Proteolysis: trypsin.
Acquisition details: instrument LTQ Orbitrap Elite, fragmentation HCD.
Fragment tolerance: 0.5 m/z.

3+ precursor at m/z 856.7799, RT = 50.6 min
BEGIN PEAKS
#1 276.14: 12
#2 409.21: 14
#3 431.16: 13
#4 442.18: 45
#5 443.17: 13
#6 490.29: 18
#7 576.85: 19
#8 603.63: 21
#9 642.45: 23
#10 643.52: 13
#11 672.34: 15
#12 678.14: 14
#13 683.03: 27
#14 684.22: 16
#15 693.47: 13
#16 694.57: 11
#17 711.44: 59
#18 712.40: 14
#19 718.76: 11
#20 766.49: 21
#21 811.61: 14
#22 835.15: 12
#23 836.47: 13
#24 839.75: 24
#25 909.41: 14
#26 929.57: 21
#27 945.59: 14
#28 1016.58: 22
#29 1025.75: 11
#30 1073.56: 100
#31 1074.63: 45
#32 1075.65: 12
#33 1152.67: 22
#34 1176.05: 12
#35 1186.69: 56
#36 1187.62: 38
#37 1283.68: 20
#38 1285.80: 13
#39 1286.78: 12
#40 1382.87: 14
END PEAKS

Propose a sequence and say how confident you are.
DGKPITVPTQDMVLGSYYLTIEK
Assignment confidence: confident, 99%

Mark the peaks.
y2 = 276.14 | y4 = 490.29 | y6 = 766.49 | y7 = 929.57 | y8 = 1016.58 | y9 = 1073.56 | y10 = 1186.69 | y11 = 1285.80 | b7 = 711.44 | b9 = 909.41 | b11 = 1152.67 | b11 2+ = 576.85 | b12 = 1283.68 | b12 2+ = 642.45 | b13 = 1382.87 | b7-H2O = 693.47 | b13-H2O 2+ = 683.03 | b16-H2O 2+ = 811.61 | b7 M+1 = 712.40 | y9 M+1 = 1074.63 | y10 M+1 = 1187.62 | y11 M+1 = 1286.78